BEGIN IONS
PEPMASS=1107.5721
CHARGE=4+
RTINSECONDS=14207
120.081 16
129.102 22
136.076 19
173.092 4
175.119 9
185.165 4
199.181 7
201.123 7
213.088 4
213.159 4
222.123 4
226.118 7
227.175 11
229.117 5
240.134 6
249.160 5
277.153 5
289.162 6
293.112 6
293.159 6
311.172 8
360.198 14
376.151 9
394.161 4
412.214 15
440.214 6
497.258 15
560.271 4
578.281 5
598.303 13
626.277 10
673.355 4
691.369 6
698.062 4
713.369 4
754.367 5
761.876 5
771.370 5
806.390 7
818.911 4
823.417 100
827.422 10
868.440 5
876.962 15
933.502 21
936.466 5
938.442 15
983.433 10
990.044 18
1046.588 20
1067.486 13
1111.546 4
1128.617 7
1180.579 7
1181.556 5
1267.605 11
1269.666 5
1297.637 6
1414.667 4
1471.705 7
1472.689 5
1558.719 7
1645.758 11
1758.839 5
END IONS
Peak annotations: y1 +R (175.119); y2 +N (289.162); y3 +A (360.198); y4 +H (497.258); y5 +T (598.303); y7 +PQ (823.417); y7(2+) (412.214); y8 +D (938.442); y9 +E (1067.486); y10 +L (1180.579); y11 +S (1267.605); y12 +F (1414.667); y13 +G (1471.705); y14 +S (1558.719); y15 +S (1645.758); y16 +L (1758.839); y17(2+) +L (936.466); b2 +[Gln->pyro-Glu]-QK (240.134); b3 +A (311.172); b4 +E (440.214); b6 +AD (626.277); b7 +K (754.367); b9 +ND (983.433); b10 +K (1111.546); b12 +SV (1297.637); b13(2+) +K (713.369); b15(2+) +DL (827.422); b16(2+) +V (876.962); b17(2+) +I (933.502); b18(2+) +L (990.044); b19(2+) +L (1046.588); b19(3+) (698.062); y7-NH3 (806.390); b2-H2O (222.123); b3-H2O (293.159); b11-NH3 (1181.556); b14-H2O(2+) (761.876); b15-NH3(2+) (818.911); b16-NH3(2+) (868.440); b23-H2O(2+) (1269.666); int(TA) (173.092); int(LV-CO) (185.165); int(IL-CO) (199.181); int(LS) (201.123); int(DP) (213.088); int(LV) (213.159); int(PQ) (226.118); int(IL) (227.175); int(DL) (229.117); int(LY-CO) (249.160); int(LY) (277.153); int(YE) (293.112); int(YET-H2O) (376.151); int(YET) (394.161); F immonium (120.081); Y immonium (136.076)
Match: [Gln->pyro-Glu]-QKAEADKNDKSVKDLVILLYETALLSSGFSLEDPQTHANR 0.99
PTMs: cyclisation to pyroglutamate on the N-terminus
Theoretical neutral mass: 4426.2656 Da
Precursor error: -1.4 ppm
Bonds covered: 30 of 39
Protein: Heat shock protein HSP 90-alpha (HSP90AA1, P07900)
Species: Homo sapiens
Precursor neutral mass: 4426.259 Da
Order taken from the database: Q1-K2, A5-D6, N8-D9, S11-V12, D14-L15, Y20-A23, P34-Q35

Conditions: Sample source (organism): Homo sapiens. Sample details: material: peripheral blood mononuclear cells; treatment: inflammatory stimulation; extract: cytoplasmic protein fraction; method: Q Exactive, shotgun LC-MS/MS. Protease used: trypsin. For these spectra the fragmentation method was HCD.